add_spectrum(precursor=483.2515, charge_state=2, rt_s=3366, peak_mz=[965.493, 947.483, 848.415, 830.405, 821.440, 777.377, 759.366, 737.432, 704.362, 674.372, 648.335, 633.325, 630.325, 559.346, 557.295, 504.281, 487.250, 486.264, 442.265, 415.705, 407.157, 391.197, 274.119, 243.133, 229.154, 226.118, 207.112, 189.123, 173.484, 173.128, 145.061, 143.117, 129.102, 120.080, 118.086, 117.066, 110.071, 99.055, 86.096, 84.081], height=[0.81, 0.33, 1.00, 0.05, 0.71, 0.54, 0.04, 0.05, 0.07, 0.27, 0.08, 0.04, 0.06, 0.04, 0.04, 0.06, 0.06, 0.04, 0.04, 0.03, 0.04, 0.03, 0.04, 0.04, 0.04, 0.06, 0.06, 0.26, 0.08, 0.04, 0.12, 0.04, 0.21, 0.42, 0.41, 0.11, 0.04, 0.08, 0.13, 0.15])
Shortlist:
1. GSFDKLEAV (confidence 99%)
Modifications: none
Monoisotopic mass: 964.4866 Da
Precursor error: +2.0 ppm
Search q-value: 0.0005
Protein's organism: Homo sapiens
Precursor neutral mass: 964.488 Da
Residues the ladder does not order: G1-S2, K5-L6
Fragment assignments: 84.081 = K-17 immonium; 86.096 = L/I immonium; 117.066 = a_2; 118.086 = y_1; 120.080 = F immonium; 145.061 = b_2; 189.123 = y_2; 243.133 = internal-LE; 274.119 = b_3-18; 391.197 = internal-FDK; 407.157 = b_4; 415.705 = b_8-18^2+; 442.265 = internal-KLEA; 504.281 = internal-FDKL; 559.346 = y_5; 630.325 = b_6-18; 648.335 = b_6; 674.372 = y_6; 759.366 = b_7-18; 777.377 = b_7; 821.440 = y_7; 830.405 = b_8-18; 848.415 = b_8; 965.493 = p

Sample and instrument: The material is from Homo sapiens. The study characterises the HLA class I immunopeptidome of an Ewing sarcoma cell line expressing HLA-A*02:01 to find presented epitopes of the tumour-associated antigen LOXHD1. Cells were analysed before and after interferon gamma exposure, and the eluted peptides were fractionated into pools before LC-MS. Keep in mind that nobody digested this sample with a protease before measuring it. Measurements were performed with Orbitrap Fusion as the instrument.